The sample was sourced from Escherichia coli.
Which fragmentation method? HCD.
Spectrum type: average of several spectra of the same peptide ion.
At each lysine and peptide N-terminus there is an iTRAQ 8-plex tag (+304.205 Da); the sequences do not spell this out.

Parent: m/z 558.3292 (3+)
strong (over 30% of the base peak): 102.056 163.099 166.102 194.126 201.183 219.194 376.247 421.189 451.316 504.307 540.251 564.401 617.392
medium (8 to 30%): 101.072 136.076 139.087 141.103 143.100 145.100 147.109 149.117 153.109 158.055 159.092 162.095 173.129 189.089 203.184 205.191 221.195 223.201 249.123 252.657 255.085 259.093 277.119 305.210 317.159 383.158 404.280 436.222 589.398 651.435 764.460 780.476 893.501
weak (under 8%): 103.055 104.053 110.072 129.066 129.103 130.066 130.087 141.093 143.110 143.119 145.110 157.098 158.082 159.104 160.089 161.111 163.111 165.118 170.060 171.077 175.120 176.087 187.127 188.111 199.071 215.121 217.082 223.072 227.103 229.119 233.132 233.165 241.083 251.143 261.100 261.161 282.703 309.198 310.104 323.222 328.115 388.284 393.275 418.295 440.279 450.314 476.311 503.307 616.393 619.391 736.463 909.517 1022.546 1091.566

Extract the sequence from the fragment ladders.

Neutral mass 1671.966 Da (precursor m/z 558.3292, 3+).

For the y series, read from the C-terminus and start from water plus a proton (19.018):
y1 451.316: +432.298 = K(+304.21)
y2 564.401: +113.085 = L/I
y3 651.435: +87.034 = S
y4 780.476: +129.041 = E
y5 909.517: +129.041 = E
Remainder from the last y ion to MH+: 763.46 = a stretch that the mass alone does not identify

b ladder, starting at 1.007 for a proton, read from the N-terminus:
b1 376.247: +375.240 = A with the terminal +304.21
b2 504.307: +128.060 = Q
b3 617.392: +113.085 = L/I
b4 764.460: +147.068 = F
b5 893.501: +129.041 = E
b6 1022.546: +129.045 = E
MH+ minus water minus the last b ion: 632.42 = a stretch that the mass alone does not identify

Match: AQLFEESLK, calculated mass 1671.966 Da. The steps do not tell L from I, so the letters chosen there are not shown by the ladders.

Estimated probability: 0.99
What each peak is: 101.072 (immonium Q) | 102.056 (immonium E) | 282.703 (y2++) | 305.210 (tag ion) | 376.247 (b1) | 451.316 (y1) | 476.311 (a2) | 504.307 (b2) | 564.401 (y2) | 589.398 (a3) | 617.392 (b3) | 651.435 (y3) | 736.463 (a4) | 764.460 (b4) | 780.476 (y4) | 893.501 (b5) | 909.517 (y5) | 1022.546 (b6) | 1091.566 (b7-H2O)